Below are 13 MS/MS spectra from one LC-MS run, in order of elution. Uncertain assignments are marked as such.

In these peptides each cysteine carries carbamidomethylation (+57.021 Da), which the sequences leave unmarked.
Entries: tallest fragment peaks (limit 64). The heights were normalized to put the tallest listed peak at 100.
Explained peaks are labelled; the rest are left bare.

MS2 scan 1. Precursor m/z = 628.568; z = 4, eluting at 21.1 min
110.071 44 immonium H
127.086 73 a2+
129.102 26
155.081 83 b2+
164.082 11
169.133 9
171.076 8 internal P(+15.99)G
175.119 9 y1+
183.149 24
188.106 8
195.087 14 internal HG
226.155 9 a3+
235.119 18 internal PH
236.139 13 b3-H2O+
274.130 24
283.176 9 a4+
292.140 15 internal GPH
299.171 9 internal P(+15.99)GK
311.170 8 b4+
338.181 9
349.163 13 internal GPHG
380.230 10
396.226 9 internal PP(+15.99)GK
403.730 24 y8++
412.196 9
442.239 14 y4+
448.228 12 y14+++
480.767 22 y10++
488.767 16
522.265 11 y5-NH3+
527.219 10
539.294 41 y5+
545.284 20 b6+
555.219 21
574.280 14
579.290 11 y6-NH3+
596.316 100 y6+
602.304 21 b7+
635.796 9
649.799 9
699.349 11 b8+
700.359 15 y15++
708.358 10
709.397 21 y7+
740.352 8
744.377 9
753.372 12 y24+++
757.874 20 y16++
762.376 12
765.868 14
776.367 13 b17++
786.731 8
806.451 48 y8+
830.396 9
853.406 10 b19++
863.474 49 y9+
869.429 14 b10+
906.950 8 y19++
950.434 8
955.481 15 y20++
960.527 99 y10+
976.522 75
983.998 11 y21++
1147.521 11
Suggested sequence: GPVGPHGPP(+15.99)GKDGTSGHPGPIGPP(+15.99)GPR (leaning)

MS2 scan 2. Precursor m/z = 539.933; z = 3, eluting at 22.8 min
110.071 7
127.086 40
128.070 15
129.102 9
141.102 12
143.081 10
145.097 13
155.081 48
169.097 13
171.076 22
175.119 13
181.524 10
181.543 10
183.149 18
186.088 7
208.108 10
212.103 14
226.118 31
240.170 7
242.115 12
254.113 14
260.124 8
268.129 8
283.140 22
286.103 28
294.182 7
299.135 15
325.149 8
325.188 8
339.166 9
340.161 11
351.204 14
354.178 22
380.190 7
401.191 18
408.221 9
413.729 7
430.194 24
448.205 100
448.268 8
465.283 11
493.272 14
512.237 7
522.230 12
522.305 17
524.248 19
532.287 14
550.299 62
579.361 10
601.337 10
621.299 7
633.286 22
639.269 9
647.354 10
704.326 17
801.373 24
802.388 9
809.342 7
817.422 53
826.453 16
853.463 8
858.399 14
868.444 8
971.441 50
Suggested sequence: not identified

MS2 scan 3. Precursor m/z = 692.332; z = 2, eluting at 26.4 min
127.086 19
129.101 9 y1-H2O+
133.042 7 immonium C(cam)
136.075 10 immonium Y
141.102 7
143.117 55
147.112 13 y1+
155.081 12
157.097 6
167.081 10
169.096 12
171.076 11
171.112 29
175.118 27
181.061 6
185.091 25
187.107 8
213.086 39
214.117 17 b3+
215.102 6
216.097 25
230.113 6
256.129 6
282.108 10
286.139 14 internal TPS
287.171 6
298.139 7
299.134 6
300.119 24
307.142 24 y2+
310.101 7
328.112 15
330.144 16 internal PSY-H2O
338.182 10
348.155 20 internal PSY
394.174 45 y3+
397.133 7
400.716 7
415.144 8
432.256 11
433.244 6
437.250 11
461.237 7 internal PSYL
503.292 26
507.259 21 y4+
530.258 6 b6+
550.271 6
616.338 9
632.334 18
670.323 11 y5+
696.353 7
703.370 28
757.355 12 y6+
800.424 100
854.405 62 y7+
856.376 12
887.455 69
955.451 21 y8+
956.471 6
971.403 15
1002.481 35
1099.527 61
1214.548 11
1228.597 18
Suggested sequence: GGVSQTPSYLSCK (confident)
PTMs: only the fixed ones
Chemical formula: C58H94N16O21S
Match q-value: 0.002
Termini: one end was not made by the enzyme
Order not shown by the fragments: G1-V3, S4-Q5

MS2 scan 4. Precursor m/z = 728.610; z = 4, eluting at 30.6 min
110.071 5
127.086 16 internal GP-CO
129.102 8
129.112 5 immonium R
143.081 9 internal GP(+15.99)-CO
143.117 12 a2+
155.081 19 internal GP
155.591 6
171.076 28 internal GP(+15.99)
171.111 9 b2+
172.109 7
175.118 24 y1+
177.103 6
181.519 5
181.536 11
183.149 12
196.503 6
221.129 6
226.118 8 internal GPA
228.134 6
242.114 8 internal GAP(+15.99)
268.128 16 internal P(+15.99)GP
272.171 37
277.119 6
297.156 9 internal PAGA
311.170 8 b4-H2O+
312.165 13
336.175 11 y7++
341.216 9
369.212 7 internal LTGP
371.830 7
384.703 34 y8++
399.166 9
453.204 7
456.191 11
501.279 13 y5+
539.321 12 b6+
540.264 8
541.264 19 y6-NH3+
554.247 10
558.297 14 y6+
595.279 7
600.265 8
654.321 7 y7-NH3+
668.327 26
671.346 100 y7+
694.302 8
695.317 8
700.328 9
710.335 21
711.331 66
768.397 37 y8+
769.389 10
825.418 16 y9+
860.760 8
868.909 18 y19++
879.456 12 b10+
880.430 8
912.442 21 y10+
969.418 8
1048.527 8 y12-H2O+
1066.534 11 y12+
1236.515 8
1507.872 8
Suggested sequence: GLTGPIGP(+15.99)P(+15.99)GPAGAP(+15.99)GDKGEAGPSGPP(+15.99)GPTGAR (doubtful); else GLTGP(+15.99)IGPP(+15.99)GPAGAP(+15.99)GDKGEAGPSGPP(+15.99)GPTGAR (doubtful); else GLTGPIGPP(+15.99)GP(+15.99)AGAP(+15.99)GDKGEAGPSGPP(+15.99)GPTGAR (doubtful)

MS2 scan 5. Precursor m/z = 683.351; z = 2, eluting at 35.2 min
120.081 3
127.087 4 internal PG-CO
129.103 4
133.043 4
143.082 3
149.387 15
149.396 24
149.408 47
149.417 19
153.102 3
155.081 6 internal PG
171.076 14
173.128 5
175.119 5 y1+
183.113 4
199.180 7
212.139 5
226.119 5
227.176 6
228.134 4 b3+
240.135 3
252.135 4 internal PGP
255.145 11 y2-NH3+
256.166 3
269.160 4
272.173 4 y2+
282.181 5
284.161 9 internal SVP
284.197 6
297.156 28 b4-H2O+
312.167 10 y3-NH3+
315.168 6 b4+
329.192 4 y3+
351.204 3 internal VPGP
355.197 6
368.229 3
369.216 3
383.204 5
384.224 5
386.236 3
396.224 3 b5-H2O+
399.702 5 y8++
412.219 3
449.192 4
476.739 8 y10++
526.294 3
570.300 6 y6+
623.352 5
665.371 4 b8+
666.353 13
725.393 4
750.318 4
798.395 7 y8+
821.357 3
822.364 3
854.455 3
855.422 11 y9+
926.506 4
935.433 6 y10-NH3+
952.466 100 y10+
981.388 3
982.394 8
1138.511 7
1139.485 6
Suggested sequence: AGVSVPGPMGPSGPR (confident)
PTMs: none
Chemical formula: C58H96N18O18S
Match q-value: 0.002
Termini: one end was not made by the enzyme
Order not shown by the fragments: A1-V3, G10-S12

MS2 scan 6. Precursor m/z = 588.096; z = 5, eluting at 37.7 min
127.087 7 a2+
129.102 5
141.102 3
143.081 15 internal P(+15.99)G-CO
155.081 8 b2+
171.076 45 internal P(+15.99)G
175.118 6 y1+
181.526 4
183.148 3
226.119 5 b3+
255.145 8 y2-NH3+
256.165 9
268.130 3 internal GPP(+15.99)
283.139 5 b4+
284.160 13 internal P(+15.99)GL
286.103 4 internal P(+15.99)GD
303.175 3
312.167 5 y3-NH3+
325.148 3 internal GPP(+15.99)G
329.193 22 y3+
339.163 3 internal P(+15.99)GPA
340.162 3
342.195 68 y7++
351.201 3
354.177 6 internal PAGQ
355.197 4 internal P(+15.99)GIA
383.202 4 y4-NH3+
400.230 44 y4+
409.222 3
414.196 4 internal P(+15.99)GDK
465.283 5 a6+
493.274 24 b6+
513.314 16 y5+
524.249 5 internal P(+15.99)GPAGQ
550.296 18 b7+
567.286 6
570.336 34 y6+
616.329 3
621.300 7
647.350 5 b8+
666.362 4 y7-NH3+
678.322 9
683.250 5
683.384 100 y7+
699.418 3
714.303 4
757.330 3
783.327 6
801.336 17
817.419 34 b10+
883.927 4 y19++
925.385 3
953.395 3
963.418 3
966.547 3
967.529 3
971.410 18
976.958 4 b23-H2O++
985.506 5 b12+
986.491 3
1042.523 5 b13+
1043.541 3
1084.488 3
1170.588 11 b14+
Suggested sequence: GPAGPIGPP(+15.99)GPAGQP(+15.99)GDKGEGGSP(+15.99)GLP(+15.99)GIAGPR (leaning)

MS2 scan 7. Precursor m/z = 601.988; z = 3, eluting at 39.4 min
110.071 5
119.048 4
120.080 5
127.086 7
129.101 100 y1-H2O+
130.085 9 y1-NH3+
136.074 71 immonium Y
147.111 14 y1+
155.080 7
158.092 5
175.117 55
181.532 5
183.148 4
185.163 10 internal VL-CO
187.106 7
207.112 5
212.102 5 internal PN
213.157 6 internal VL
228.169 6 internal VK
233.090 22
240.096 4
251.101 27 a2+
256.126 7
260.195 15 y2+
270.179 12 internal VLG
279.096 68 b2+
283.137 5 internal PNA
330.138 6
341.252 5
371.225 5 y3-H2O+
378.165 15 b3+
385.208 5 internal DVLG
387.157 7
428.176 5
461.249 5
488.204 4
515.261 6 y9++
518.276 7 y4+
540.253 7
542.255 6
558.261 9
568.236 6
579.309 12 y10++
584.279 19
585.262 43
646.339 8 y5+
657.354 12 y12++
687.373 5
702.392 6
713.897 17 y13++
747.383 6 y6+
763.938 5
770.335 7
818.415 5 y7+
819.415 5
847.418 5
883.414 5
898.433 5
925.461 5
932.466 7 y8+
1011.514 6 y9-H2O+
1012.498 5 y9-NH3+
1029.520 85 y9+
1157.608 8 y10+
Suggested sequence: YDVLGVKPNATQEELK (confident)
PTMs: none
Chemical formula: C80H130N20O27
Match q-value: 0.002
Source protein: DnaJ homolog subfamily A member 1 (Dnaja1, P63037)
Termini: one end was not made by the enzyme
Order not shown by the fragments: Y1-D2, G5-V6

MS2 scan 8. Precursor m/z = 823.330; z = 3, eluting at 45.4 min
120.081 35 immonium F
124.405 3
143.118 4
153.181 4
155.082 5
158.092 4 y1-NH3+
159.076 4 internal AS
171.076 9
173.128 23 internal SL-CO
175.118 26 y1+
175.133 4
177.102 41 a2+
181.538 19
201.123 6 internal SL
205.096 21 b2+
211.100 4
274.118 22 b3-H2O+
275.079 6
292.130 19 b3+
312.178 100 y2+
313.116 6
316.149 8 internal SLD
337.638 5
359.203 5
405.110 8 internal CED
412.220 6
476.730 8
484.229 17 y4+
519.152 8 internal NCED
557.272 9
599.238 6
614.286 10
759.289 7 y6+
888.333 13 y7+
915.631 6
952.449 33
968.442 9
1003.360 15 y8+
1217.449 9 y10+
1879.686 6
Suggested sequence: GFSLDASGLNCEDVDECDGN(+0.98)HR (fairly confident)
PTMs: deamidation on N20
Chemical formula: C97H146N30O42S2
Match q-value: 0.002
Source protein: Fibrillin-2 (Fbn2, Q61555)
Order not shown by the fragments: G1-F2, L4-E12, D13-V14, C17-D18, G19-N20

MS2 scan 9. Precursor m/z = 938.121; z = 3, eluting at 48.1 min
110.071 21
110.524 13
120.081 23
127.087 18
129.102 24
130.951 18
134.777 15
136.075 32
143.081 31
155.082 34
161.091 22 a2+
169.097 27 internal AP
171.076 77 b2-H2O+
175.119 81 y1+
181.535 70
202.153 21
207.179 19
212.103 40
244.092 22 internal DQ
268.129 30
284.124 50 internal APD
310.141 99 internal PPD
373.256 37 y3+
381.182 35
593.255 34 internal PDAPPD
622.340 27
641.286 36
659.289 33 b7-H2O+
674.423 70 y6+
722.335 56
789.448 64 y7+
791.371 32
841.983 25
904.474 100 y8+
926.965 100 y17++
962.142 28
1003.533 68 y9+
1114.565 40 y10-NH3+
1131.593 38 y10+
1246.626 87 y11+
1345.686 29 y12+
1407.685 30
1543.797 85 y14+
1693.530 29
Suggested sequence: STSQTTAPDAPPDPTVDQVDDTSIVVR (fairly confident)
PTMs: none
Chemical formula: C117H190N32O48
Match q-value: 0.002
Source protein: Fibronectin (Fn1, P11276)
Termini: one end was not made by the enzyme
Order not shown by the fragments: S1-A10, P11-D13, P14-T15, T22-I24

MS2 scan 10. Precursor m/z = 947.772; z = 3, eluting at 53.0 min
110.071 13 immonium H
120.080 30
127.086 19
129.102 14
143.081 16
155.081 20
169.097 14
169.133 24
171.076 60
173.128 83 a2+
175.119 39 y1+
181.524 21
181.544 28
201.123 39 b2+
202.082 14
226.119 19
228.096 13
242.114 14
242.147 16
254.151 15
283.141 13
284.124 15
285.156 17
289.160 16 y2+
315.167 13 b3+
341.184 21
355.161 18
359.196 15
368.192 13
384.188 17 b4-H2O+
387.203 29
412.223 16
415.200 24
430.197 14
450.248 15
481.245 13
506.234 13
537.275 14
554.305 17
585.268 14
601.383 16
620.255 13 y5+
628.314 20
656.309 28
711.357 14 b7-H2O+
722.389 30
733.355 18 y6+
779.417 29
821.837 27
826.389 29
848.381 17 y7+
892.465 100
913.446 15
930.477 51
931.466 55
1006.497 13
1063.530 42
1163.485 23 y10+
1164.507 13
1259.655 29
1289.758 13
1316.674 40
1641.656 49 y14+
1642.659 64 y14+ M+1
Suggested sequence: TVNSLN(+0.98)VSAISIPEHDEADDISDENR (fairly confident)
PTMs: deamidation on N6
Chemical formula: C116H185N33O50
Source protein: CD166 antigen (Alcam, Q61490)
Order not shown by the fragments: T1-V2, S4-I12, P13-D16, E17-D19, S22-E24

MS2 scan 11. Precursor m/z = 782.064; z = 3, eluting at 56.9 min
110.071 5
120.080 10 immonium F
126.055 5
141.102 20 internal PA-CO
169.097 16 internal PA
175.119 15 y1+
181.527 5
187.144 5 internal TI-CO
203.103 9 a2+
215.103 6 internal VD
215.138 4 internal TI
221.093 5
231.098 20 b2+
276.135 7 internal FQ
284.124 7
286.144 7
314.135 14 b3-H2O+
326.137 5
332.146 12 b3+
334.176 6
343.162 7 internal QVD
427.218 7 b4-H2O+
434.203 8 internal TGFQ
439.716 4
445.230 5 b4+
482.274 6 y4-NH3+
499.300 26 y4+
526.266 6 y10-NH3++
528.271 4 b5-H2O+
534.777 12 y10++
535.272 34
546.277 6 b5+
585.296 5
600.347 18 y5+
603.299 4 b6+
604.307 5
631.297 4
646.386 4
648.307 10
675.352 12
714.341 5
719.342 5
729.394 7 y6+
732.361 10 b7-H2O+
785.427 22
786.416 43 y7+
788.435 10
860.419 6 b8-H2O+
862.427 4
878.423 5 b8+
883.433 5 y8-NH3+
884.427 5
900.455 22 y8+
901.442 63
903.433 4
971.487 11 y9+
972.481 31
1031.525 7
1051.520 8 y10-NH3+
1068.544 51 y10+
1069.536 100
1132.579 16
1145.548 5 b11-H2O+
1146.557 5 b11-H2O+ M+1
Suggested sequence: TETITGFQVDAIPANGQ(+0.98)TPVQR (tentative); else TETITGFQVDAIPAN(+0.98)GQTPVQR (tentative)
Source protein: Fibronectin (Fn1, P11276)

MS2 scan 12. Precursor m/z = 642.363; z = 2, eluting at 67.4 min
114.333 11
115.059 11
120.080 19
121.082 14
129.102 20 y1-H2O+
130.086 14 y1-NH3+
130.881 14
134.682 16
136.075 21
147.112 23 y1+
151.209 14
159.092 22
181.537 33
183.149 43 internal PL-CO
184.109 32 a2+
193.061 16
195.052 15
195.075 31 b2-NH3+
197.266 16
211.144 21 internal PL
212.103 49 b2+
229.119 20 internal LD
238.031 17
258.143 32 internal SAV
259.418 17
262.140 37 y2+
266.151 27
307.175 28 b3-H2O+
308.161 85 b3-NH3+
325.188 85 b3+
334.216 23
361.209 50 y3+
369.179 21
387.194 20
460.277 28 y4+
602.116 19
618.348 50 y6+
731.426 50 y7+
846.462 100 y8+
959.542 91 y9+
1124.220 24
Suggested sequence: NPLLDISAVVDK (confident)
PTMs: none
Chemical formula: C57H98N14O19
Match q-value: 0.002
Source protein: Adenosine kinase (Adk, P55264)
Termini: one end was not made by the enzyme
Order not shown by the fragments: N1-P2, S7-A8

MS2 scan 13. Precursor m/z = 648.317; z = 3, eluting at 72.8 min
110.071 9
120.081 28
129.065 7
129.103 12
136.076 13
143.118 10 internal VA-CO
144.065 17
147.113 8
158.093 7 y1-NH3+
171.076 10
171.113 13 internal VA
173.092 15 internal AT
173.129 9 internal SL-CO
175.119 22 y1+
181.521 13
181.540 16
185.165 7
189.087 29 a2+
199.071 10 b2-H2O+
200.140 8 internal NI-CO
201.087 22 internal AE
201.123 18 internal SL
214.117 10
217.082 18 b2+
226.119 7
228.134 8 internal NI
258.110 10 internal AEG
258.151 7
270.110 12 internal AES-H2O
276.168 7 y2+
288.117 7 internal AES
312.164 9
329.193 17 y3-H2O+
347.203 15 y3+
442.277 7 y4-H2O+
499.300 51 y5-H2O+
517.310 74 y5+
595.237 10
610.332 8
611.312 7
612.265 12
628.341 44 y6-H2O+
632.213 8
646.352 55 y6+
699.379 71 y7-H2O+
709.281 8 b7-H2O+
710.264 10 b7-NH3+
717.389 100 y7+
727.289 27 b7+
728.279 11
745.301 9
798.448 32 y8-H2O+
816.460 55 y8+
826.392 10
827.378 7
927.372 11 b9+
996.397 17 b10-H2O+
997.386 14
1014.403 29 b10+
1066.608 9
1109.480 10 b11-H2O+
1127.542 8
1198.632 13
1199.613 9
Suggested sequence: DTN(-17.03)GENIAESLVAEGLATR (doubtful); else DTNGEN(-17.03)IAESLVAEGLATR (doubtful)

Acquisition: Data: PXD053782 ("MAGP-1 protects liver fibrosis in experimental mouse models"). The specimen is from Mus musculus. Sample conditions: material: liver extracellular matrix scaffold; genotype: wild type (Mfap2+/+ littermate); treatment: carbon tetrachloride (CCl4) injection; time: 8 weeks of CCl4; extract: decellularized insoluble matrix, in-solution digest. The proteins were cleaved with trypsin. Recorded with HCD fragmentation (instrument: LTQ Orbitrap Elite).